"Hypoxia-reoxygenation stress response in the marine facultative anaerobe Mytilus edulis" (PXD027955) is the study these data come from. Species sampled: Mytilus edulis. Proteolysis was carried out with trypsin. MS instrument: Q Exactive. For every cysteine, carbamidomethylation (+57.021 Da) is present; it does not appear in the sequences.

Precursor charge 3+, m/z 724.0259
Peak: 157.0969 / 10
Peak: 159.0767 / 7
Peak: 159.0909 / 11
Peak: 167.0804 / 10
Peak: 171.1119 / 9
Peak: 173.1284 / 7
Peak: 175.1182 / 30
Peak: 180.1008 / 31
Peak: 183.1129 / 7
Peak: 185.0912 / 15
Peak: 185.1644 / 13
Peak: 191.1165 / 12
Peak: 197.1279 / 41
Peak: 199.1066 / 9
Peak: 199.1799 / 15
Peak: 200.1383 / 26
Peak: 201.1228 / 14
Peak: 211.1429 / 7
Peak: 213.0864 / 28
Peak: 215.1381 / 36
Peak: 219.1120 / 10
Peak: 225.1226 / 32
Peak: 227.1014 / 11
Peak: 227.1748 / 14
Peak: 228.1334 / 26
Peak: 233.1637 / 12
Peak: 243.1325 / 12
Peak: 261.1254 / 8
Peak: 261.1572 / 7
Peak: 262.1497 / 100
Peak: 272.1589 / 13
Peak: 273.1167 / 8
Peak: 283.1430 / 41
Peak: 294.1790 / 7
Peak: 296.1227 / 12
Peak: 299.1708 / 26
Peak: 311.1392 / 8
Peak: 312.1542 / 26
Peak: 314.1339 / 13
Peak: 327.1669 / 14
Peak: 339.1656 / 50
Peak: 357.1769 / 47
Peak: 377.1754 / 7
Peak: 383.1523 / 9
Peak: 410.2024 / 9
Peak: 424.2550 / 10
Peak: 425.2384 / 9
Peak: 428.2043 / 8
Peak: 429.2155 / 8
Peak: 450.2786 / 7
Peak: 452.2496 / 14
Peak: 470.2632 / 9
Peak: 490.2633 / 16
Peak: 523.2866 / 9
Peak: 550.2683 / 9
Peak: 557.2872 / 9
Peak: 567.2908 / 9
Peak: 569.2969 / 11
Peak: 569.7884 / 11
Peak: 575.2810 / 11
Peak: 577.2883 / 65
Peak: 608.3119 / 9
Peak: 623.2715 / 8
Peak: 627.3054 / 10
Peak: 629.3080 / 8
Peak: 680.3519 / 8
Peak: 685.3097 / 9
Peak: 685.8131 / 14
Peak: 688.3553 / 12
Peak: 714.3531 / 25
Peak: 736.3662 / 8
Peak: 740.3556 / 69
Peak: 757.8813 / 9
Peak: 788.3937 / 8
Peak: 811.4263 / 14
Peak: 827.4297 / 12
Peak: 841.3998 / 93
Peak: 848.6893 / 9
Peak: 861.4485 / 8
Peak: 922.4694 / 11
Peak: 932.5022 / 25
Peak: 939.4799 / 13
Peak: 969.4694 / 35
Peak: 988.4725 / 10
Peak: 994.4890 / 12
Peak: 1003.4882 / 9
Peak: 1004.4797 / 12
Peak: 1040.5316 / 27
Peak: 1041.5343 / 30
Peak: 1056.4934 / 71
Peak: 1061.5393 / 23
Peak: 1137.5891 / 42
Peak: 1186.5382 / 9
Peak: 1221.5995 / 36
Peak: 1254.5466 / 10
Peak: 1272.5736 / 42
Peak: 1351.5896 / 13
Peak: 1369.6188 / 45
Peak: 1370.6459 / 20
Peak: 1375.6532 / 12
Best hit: EINIAFLPSESQTYSLDSR (confidence 99%)
Elemental formula: C95H148N24O34
Calculated monoisotopic mass: 2169.0590 Da
Matched intensity: 54%
Precursor neutral mass: 2169.056 Da
Ions assigned:
y2: 262.1497
y7: 841.3998
y9: 1056.4934
y6: 740.3556
y5: 577.2883
b3-H2O: 339.1656
b3: 357.1769
y12: 1369.6188
y11: 1272.5736
a2: 215.1381
y8: 969.4694
b2-H2O: 225.1226
y1: 175.1182
internal NIA: 299.1708
internal IN-CO: 200.1383
internal IN: 228.1334
y4: 490.2633
internal PS: 185.0912
b4-H2O: 452.2496
internal SL: 201.1228
y12-H2O: 1351.5896
internal PSE: 314.1339
b6: 688.3553
internal PSE-H2O: 296.1227
internal FL-CO: 233.1637
b2: 243.1325
internal AF-CO: 191.1165
y11-H2O: 1254.5466
internal PS-CO: 157.0969
internal PS-H2O: 167.0804
internal AF: 219.1120
b4: 470.2632
b5-H2O: 523.2866
y12^2: 685.3097
y3: 377.1754
internal FL: 261.1572
internal SL-CO: 173.1284
internal SL-H2O: 183.1129
internal LP: 211.1429